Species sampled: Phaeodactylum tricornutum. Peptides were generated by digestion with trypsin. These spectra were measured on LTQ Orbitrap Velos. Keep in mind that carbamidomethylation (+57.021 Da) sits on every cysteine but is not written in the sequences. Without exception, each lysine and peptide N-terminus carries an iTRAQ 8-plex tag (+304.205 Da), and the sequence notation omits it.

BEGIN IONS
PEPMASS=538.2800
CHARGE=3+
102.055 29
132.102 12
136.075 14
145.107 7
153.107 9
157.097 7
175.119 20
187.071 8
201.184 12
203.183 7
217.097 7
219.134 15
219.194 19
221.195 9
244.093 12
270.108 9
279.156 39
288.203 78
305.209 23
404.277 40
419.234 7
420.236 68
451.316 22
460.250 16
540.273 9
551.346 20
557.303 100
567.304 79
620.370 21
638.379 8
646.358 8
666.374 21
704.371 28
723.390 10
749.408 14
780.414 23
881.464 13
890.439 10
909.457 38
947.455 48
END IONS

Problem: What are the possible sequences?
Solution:
1. DFVGGEFPGDLR	99%

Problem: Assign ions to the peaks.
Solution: 102.055 Imm-E | 157.097 internal VG | 175.119 y1 | 187.071 internal GE | 244.093 internal GGE | 270.108 internal PGD | 279.156 y5^2+ | 288.203 y2 | 305.209 intact tag | 420.236 b1 | 460.250 y4 | 540.273 y5-17 | 557.303 y5 | 567.304 b2 | 638.379 a3 | 666.374 b3 | 704.371 y6 | 723.390 b4 | 780.414 b5 | 881.464 a6 | 890.439 y8 | 909.457 b6 | 947.455 y9

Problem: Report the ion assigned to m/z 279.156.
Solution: m/z 279.156 is labelled y5^2+, which refers to the last 5 residues (PGDLR), charge 2+.

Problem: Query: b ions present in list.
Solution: b1, b2, b3, b4, b5 and b6.

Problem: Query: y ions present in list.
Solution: y1, y2, y4, y5, y6, y8 and y9.

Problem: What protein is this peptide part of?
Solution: Protein fucoxanthin chlorophyll a/c protein (Lhcf9, B7G955), residues 136 to 147.